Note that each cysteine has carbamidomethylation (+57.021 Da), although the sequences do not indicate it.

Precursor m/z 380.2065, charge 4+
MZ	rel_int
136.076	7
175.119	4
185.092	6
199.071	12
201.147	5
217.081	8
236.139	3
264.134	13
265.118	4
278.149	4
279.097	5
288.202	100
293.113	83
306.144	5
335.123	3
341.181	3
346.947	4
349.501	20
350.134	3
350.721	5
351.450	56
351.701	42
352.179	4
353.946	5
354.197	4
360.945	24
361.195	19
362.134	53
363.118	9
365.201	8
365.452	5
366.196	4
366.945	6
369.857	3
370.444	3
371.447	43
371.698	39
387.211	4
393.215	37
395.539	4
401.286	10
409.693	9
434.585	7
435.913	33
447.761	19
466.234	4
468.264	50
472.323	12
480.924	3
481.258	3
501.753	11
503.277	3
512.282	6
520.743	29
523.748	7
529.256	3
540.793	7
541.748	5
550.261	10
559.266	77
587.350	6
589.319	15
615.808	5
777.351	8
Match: DPKPGEGHLDALLR, high
PTMs: none
Theoretical neutral mass: 1516.7998 Da
Mass error: -1.9 ppm
Intensity explained: 55%
Bonds covered: 12 of 13
Observed mass: 1516.797 Da
Termini: one end was not made by the enzyme
Fragment assignments: y1 175.119 | y2 288.202 | y3 401.286 | y3^2 201.147 | y4 472.323 | y5 587.350 | y6^2 350.721 | y8^2 447.761 | y9^2 512.282 | y10^2 540.793 | y11^2 589.319 | y11^3 393.215 | y12^3 435.913 | y13^3 468.264 | y13^4 351.450 | b3 341.181 | b8^2 409.693 | b9^2 466.234 | b10^2 523.748 | b10^3 349.501 | b11^2 559.266 | b12^2 615.808 | y9-H2O^2 503.277 | b11-H2O^2 550.261 | a2 185.092 | y13^4+i 351.701

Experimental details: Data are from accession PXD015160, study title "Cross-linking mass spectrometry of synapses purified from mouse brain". Derived from Mus musculus. Conditions of this sample: material: hippocampal synaptosomes; treatment: DSSO cross-linking. The digesting enzyme was trypsin. Setup: LTQ Orbitrap, CID.